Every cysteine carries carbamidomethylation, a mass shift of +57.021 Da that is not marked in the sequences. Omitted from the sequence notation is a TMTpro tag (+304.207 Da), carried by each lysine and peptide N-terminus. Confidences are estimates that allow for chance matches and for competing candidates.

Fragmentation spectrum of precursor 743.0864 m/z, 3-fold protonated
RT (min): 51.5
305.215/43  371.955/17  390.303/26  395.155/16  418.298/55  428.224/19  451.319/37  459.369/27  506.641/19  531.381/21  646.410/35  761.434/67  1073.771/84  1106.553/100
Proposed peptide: ILDDTEDTVVSQRK
Match confidence: probable
Not ruled out: nothing close
Elemental formula: C83[13C]14H165N21[15N]4O33 | Precursor mass error: +0.9 ppm | Bonds covered: 6 of 13 | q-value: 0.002 | Protein: RNA-binding protein 34 (RBM34, P42696) | Species: Homo sapiens | Precursor neutral mass: 2226.237 Da
Marked peaks: y1 at 451.319, b1 at 418.298, b2 at 531.381, b3 at 646.410, b4 at 761.434, b7 at 1106.553, a1 at 390.303, intact tag at 305.215

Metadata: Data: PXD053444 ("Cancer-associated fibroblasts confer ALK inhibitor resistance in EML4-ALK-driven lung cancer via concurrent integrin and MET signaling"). The sample under study is from Homo sapiens. The proteins underwent trypsin digestion. The spectra were recorded on Q Exactive.